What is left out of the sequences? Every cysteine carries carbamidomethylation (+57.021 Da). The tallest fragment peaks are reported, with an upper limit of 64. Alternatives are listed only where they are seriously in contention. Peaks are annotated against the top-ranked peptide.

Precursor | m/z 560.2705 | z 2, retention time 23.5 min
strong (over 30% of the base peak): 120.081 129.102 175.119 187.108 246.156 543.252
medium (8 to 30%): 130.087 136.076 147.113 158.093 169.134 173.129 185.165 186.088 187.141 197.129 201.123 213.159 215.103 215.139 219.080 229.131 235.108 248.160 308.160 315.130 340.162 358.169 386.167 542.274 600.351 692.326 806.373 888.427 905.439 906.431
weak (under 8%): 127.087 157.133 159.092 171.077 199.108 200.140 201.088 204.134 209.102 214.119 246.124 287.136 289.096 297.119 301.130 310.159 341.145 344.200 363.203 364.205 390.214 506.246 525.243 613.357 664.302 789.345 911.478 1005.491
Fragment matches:
* 187.108 = a2
* 129.102 = y1-18
* 215.103 = b2
* 905.439 = y7
* 806.373 = y6
* 147.113 = y1
* 130.087 = y1-17
* 692.326 = y5
* 248.160 = y2
* 506.246 = y4
* 159.092 = Imm-W
* 789.345 = y6-17
Hits:
#1 DVVNWEETK - 99%
Mods: none; Monoisotopic mass: 1118.5244 Da; Error: +1.8 ppm; Measured neutral mass: 1118.526 Da

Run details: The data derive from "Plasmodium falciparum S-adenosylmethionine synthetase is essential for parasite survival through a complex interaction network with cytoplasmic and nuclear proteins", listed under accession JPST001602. The sample: organism: Plasmodium falciparum; strain: NF54; extract: streptavidin pull-down of biotinylated proteins; method: nanoLC-MS/MS Orbitrap Exploris 480 DDA positive mode. Peptides were produced with trypsin as the protease. Frag. method: HCD.